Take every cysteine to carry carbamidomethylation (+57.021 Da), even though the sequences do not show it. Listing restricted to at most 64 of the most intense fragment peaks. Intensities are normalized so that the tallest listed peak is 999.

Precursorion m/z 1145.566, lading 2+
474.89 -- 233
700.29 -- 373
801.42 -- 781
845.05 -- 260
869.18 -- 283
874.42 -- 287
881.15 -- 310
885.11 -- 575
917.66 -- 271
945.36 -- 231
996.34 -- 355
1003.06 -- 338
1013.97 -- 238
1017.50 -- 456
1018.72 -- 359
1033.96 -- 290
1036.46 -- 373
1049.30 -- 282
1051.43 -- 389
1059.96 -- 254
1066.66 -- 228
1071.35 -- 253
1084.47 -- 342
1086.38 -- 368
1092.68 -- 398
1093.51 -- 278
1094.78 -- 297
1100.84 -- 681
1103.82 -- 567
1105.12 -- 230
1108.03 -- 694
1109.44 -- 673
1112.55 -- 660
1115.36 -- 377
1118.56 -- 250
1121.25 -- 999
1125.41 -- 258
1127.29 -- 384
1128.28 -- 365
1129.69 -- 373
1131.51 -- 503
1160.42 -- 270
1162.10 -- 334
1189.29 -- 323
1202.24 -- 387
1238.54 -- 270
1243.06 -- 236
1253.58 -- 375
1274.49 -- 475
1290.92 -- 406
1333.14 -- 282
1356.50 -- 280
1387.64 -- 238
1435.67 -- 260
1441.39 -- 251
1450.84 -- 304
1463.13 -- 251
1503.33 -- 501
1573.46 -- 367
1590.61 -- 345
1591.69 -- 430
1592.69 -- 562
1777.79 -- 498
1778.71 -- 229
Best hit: TAVGAIDQEQM[Oxidation]ISETPDSLLR, probability 90%
PTMs: oxidation on M11
Elemental formula: C95H160N26O37S
Explained intensity: 14%
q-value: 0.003
From protein: coproporphyrinogen oxidase (KP509_38G006300, A0A8T2Q2A6)
Protein's organism: Ceratopteris richardii
Peaks accounted for: 700.29 is y6, 801.42 is y7, 1017.50 is y9, 1777.79 is y15, 1059.96 is y19^2, 1160.42 is b11, 1590.61 is b15, 1387.64 is y12-18, 1778.71 is y15 M+1

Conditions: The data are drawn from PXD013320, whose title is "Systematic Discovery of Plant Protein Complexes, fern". The sample analysed here came from Ceratopteris richardii. Sample details: run type: fraction series; material: frond extract; extract: native extract, size exclusion chromatography. Digestion was done with trypsin. Instrument for these spectra: Orbitrap Fusion. Fragment masses are of low resolution, good to about 0.5 m/z.